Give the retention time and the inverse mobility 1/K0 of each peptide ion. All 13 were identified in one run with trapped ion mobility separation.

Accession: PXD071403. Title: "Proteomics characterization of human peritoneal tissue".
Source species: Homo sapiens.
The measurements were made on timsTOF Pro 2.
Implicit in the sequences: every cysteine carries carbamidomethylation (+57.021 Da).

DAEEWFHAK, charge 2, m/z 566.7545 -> 1/K0 0.877, RT 32.9 min
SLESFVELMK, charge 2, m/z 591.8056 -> 1/K0 0.884, RT 71.3 min
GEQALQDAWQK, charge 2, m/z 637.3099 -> 1/K0 0.929, RT 29.4 min
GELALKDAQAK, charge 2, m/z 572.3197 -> 1/K0 0.911, RT 10.1 min
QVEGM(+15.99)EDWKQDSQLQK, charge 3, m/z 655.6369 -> 1/K0 0.878, RT 20.1 min
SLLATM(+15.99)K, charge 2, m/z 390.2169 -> 1/K0 0.753, RT 10.9 min
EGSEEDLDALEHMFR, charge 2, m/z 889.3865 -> 1/K0 1.117, RT 68.7 min
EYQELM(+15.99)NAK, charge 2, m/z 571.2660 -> 1/K0 0.886, RT 10.9 min
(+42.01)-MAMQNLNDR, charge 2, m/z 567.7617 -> 1/K0 0.882, RT 19.7 min
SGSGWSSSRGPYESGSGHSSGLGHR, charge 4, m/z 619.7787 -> 1/K0 0.875, RT 11.7 min
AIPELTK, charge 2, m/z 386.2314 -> 1/K0 0.750, RT 22.5 min
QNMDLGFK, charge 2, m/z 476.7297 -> 1/K0 0.816, RT 31.9 min
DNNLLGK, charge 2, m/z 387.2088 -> 1/K0 0.746, RT 14.5 min